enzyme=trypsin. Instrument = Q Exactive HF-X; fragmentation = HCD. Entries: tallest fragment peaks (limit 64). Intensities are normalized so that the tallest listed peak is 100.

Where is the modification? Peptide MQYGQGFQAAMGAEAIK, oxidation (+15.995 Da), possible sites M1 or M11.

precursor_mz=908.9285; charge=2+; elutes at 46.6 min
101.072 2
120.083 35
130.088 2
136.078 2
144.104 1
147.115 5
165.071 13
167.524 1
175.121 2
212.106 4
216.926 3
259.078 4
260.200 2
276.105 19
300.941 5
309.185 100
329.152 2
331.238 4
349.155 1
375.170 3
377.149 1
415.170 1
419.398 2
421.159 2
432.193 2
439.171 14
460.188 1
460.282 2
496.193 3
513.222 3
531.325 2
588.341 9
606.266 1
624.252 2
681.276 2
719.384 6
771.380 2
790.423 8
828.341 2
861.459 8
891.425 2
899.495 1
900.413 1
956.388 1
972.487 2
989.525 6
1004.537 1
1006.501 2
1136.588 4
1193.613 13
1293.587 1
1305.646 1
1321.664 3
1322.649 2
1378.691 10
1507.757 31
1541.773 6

M1 bears the modification, and the peptide is M(ox)QYGQGFQAAMGAEAIK. Putting the modification on M1 matches b2 at 276.105, b3 at 439.171 and y12 at 1193.613; putting it on M11 does not.

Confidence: strong, 90%
Fragment ions: 101.072 immonium Q, 120.083 immonium F, 130.088 y1-17, 136.078 immonium Y, 147.115 y1, 212.106 b2-64, 259.078 b2-17, 260.200 y2, 276.105 b2, 331.238 y3, 349.155 internal-QYG, 375.170 b3-64, 421.159 b3-18, 432.193 b4-64, 439.171 b3, 460.282 y4, 496.193 b4, 531.325 y5, 588.341 y6, 624.252 b5, 681.276 b6, 719.384 y7, 771.380 y15(2+), 790.423 y8, 828.341 b7, 861.459 y9, 900.413 precursor-17(2+), 972.487 y10-17, 989.525 y10, 1136.588 y11, 1193.613 y12, 1293.587 b13-64, 1321.664 y13, 1378.691 y14, 1541.773 y15